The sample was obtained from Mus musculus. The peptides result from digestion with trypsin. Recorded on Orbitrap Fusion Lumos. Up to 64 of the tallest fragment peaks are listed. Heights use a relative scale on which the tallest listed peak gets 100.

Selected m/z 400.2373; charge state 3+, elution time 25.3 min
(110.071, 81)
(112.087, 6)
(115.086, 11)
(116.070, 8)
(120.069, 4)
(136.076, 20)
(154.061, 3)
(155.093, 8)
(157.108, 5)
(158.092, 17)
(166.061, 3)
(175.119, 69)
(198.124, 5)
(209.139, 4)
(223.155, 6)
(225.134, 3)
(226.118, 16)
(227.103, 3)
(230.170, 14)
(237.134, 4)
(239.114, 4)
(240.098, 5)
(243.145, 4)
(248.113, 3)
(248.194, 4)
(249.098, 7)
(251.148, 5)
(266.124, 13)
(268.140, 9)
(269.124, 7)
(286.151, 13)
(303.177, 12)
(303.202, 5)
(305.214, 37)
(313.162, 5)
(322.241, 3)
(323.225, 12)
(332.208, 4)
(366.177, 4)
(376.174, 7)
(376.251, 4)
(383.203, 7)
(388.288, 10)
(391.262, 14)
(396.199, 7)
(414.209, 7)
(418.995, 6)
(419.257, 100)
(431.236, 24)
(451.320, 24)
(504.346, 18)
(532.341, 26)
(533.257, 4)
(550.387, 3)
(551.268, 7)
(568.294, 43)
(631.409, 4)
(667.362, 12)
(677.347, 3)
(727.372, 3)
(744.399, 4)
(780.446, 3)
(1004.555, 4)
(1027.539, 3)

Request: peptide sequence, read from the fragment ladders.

Charge 3+ and m/z 400.2373 put the neutral mass of the precursor at 1197.690 Da.

Beginning at water plus a proton (19.018), read the y ions from the C-terminus:
y1 175.119: +156.101 = R
y2 303.177: +128.058 = Q
y3 431.236: +128.059 = Q
y4 568.294: +137.058 = H
y5 667.362: +99.068 = V
y6 780.446: +113.084 = L/I
Last y -> MH+ (whole peptide): 418.25 = N with the terminal +304.21

Series: b; read from: N-terminus; start: a proton (1.007):
b1 419.257: +418.250 = N with the terminal +304.21
b2 532.341: +113.084 = L/I
b3 631.409: +99.068 = V

The match is (tmtpro)-NIVHQQR (calculated mass 1197.690 Da). These steps cannot tell L from I.

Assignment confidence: 0.99
Fragment matches: y_1+ (175.119); y_2+ (303.177); y_3+ (431.236); y_4+ (568.294); y_5+ (667.362); y_6+ (780.446); b_1+ (419.257); b_2+ (532.341); b_3+ (631.409); y_1-H2O+ (157.108); y_1-NH3+ (158.092); y_2-NH3+ (286.151); y_3-NH3+ (414.209); y_4-NH3+ (551.268); a_1+ (391.262); a_2+ (504.346); internal-VH-CO (209.139); internal-VH (237.134); internal-HQ (266.124); imm(H) (110.071); imm(R-NH3) (112.087); tag ion (305.214)